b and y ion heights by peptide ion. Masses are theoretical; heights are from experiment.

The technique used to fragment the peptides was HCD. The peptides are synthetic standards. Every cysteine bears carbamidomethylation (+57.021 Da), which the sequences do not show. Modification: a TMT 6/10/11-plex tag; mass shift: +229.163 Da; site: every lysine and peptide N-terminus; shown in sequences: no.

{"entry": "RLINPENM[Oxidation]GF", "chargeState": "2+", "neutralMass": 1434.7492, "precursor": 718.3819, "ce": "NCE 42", "mz_values": [166.086, 223.108, 370.143, 386.271, 412.271, 476.793, 499.355, 533.814, 612.439, 726.482, 952.578, 1066.621], "intensity_values": [40, 14, 5, 42, 36, 100, 18, 83, 26, 86, 37, 32], "ion": ["y1", "y2", "y3", "b1", "b5^2", "b6^2", "b2", "b7^2", "b3", "b4", "b6", "b7"]}

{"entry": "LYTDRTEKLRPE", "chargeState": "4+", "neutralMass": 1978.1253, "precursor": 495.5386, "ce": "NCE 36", "mz_values": [148.060, 245.113, 343.254, 419.921, 439.750, 458.263, 489.285, 490.274, 500.803, 506.318, 514.298, 526.980, 546.300, 551.327, 579.014, 607.365, 722.392, 818.946], "intensity_values": [13, 61, 43, 100, 17, 22, 30, 22, 39, 43, 13, 35, 17, 91, 9, 22, 48, 4], "ion": ["y1", "y2", "b1", "y8^3", "b5^2", "y9^3", "b8^3", "b6^2", "y6^2", "b2", "y4", "b9^3", "y11^3", "y7^2", "b10^3", "b3", "b4", "y11^2"]}

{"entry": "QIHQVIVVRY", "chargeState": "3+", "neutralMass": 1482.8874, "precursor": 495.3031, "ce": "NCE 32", "mz_values": [182.081, 304.690, 338.182, 358.229, 368.719, 418.253, 437.251, 471.313, 474.795, 507.298, 524.329, 536.319, 608.372, 649.403, 736.430, 748.472, 876.530], "intensity_values": [1, 30, 2, 17, 100, 28, 10, 40, 8, 4, 3, 28, 43, 54, 3, 38, 17], "ion": ["y1", "b3^2", "y2", "b1", "b4^2", "b5^2", "y3", "b2", "b6^2", "y8^2", "b7^2", "y4", "b3", "y5", "b4", "y6", "y7"]}

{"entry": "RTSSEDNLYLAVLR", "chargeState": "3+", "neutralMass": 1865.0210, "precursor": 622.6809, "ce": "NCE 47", "mz_values": [175.119, 193.639, 244.163, 287.679, 288.203, 331.195, 386.271, 387.271, 395.716, 453.230, 458.309, 510.251, 566.793, 571.393, 574.351, 648.325, 661.383, 734.456, 790.426, 847.540, 905.453, 961.583, 1019.496, 1132.580], "intensity_values": [82, 5, 3, 2, 13, 5, 7, 12, 14, 100, 33, 53, 14, 29, 1, 4, 1, 17, 4, 3, 18, 2, 12, 2], "ion": ["y1", "b1^2", "b2^2", "b3^2", "y2", "b4^2", "b1", "y3", "b5^2", "b6^2", "y4", "b7^2", "b8^2", "y5", "b3", "b9^2", "b4", "y6", "b5", "y7", "b6", "y8", "b7", "b8"]}